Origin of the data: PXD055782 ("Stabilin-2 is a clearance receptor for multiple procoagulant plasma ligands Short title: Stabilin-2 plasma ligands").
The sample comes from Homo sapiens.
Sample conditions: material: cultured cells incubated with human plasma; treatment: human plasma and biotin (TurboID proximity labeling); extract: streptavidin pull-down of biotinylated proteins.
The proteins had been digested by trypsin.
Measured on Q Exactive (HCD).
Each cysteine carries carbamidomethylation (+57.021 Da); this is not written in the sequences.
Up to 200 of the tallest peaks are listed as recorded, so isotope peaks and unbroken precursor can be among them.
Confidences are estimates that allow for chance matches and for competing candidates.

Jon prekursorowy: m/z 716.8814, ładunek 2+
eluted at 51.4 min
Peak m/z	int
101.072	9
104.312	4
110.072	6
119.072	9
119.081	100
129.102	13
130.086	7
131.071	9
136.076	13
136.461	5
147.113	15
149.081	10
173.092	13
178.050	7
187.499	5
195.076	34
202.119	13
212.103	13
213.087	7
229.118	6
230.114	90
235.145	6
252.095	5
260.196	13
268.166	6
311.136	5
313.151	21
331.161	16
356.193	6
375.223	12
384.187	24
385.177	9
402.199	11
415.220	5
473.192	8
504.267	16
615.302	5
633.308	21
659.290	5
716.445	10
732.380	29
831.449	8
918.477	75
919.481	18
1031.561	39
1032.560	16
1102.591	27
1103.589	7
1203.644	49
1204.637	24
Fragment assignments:
y1 +K	147.113
y2 +L	260.196
y3 +D	375.223
y4 +E	504.267
y5 +E	633.308
y6 +V	732.380
y7 +V	831.449
y8 +S	918.477
y9 +I	1031.561
y10 +A	1102.591
y11 +T	1203.644
b2 +TQ	230.114
b3 +T	331.161
b4 +A	402.199
y1-H2O	129.102
y1-NH3	130.086
y5-H2O	615.302
b2-H2O	212.103
b2-NH3	213.087
b3-H2O	313.151
b4-H2O	384.187
a2	202.119
internal TA	173.092
internal VE	229.118
internal SVVE	415.220
immonium Q	101.072
y8 M+1	919.481
y9 M+1	1032.560
y10 M+1	1103.589
y11 M+1	1204.637
Best hit: TQTAISVVEEDLK, probability 0.99
Modifications: none; Mass error: +1.8 ppm; Matched intensity: 70%; Bonds covered: 11 of 12; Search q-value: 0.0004; Taxon: Homo sapiens; Neutral mass: 1431.748 Da; Order not fixed by the main ion series: T1-Q2